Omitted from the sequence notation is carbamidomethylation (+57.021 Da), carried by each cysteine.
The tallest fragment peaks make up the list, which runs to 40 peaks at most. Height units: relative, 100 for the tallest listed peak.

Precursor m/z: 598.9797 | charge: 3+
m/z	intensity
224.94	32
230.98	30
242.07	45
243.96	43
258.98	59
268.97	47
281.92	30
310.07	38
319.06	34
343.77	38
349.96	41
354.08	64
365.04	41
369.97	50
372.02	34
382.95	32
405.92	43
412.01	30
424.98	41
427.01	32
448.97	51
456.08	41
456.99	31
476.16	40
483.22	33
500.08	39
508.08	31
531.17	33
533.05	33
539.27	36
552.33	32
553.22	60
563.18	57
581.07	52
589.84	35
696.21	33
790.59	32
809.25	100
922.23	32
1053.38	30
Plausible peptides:
* EELLQIFLNNFDATK [0.90]
PTMs: none
Monoisotopic mass: 1793.9200 Da
Mass error: -1.5 ppm
Share of listed intensity explained: 27%
Protein match: Polysaccharide pyruvyl transferase domain-containing protein (Tery_4436, Q10WF1)
Location: 298-312
Protein's organism: Trichodesmium erythraeum
Precursor neutral mass: 1793.917 Da
Marked peaks: 230.98 a2, 258.98 b2, 281.92 y5-18^2, 319.06 y3, 354.08 b3-18, 372.02 b3, 581.07 y5, 809.25 y7, 922.23 y8

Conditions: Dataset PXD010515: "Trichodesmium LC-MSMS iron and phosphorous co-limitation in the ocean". organism=Trichodesmium erythraeum IMS101. Recorded for this sample: strain: IMS101. Digest: trypsin. The peptides were measured on Orbitrap Fusion. Expect fragment mass errors of up to 0.5 m/z.